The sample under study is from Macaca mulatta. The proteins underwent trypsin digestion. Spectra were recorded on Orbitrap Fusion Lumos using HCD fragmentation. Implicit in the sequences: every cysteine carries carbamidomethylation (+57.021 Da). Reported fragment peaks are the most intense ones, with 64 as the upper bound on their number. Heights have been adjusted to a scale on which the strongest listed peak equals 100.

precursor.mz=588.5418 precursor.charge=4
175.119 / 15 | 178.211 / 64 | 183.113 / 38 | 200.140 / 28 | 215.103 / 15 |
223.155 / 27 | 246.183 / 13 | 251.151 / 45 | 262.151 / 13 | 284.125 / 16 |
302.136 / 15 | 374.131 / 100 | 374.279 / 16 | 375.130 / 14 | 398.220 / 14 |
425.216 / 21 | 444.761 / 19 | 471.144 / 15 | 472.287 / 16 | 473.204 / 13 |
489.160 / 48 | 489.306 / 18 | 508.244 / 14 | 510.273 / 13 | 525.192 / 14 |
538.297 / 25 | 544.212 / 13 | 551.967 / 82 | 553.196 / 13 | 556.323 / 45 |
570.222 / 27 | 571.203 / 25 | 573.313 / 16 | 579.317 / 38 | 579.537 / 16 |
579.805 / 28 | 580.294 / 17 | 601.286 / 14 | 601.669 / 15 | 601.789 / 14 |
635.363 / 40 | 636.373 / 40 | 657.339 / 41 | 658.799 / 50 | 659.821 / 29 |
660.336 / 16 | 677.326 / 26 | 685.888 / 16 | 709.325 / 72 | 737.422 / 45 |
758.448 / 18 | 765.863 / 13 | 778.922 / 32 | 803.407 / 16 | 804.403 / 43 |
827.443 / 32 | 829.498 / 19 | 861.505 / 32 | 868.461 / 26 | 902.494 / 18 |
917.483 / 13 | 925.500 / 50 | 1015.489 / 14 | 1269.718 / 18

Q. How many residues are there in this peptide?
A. 20 amino acid residues.

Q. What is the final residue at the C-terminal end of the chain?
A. K = lysine.

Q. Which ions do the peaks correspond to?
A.
mz,ion
246.183,y2
374.279,y3
489.306,y4
636.373,y5
737.422,y6
868.461,y7
1015.489,y8
508.244,y8++
601.286,y10++
658.799,y11++
709.325,y12++
765.863,y13++
677.326,y12-CH4SO++
510.273,b5-NH3
657.339,b6-NH3
804.403,b7-NH3
917.483,b8-NH3
659.821,b12-H2O++
200.140,a2
601.789,y10++ 13C

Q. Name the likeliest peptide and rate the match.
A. QVGNKFFLTN[+0.9840]GEM[+15.9949]MTFDKVK 0.90; alternatively QVGNKFFLTN[+0.9840]GEMM[+15.9949]TFDKVK 0.05
Same sequence; the site is what is uncertain.

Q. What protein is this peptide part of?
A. Mannose-binding protein C (MBL2, A0A1D5R122), residues 140 to 159 (not unique: other genes encoding it, 1).